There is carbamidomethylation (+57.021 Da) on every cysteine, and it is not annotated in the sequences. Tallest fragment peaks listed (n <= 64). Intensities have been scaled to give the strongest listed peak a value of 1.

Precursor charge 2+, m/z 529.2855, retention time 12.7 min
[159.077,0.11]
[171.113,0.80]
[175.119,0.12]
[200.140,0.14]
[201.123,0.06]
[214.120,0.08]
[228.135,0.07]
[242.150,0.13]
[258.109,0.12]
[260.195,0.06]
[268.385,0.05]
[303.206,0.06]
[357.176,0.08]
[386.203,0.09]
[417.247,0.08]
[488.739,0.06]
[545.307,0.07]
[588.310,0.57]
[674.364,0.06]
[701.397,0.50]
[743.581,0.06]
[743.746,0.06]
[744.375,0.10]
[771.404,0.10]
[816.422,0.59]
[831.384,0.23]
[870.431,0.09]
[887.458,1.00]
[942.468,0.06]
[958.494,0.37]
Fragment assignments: 303.206: y3; 417.247: y4; 588.310: y6; 701.397: y7; 816.422: y8; 887.458: y9; 958.494: y10; 171.113: b2; 242.150: b3; 357.176: b4; 870.431: y9-NH3; 258.109: int(AAD)
Peptide: VAADLGNNGVK
Confidence: very strong, 99%
Formula: C44H76N14O16
Backbone bonds with an ion: 7 of 10
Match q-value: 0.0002
Neutral mass: 1056.556 Da
Order not shown by the fragments: G6-N7, G9-K11

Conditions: The sample comes from Nicotiana benthamiana. Sample conditions: material: leaf; treatment: biotin labelling; extract: streptavidin enrichment of biotinylated proteins. Protein digestion was performed with trypsin. Run on Q Exactive, fragmented with HCD.